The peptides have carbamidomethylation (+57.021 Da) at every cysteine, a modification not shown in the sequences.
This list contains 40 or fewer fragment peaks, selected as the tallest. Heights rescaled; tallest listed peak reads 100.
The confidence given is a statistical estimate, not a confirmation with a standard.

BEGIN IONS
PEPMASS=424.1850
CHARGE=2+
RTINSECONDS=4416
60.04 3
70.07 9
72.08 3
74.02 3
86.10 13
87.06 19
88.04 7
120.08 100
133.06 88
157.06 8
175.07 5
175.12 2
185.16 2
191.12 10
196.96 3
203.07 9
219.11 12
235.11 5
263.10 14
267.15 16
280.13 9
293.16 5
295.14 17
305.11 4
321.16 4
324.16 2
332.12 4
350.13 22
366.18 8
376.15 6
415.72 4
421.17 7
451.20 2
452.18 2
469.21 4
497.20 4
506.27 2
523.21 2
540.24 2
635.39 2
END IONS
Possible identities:
* SDFFAFN: probable, 95%
Chemical formula: C41H50N8O12
Calculated mass: 846.3548 Da
Intensity explained: 79%
Backbone bonds with an ion: 5 of 6
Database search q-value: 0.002
Residues whose order the peaks leave open: S1-D2
Identified fragments:
* 133.06 = y1+
* 280.13 = y2+
* 203.07 = b2+
* 350.13 = b3+
* 497.20 = b4+
* 263.10 = y2-NH3+
* 332.12 = b3-H2O+
* 60.04 = a1+
* 175.07 = a2+
* 469.21 = a4+
* 191.12 = int FA-CO
* 219.11 = int FA
* 267.15 = int FF-CO
* 295.14 = int FF
* 366.18 = int FFA
* 87.06 = imm N
* 88.04 = imm D
* 120.08 = imm F

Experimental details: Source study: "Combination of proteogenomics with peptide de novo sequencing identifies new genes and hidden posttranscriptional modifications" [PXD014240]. The biological material was derived from Sordaria macrospora. Sample details: strain: R19027 (wild type); genotype: wild type; genome: PRJNA391581; material: mycelium; time: 7 days; medium: BMM liquid medium; method: trypsin digestion, pH 8. Peptides were produced with trypsin as the protease.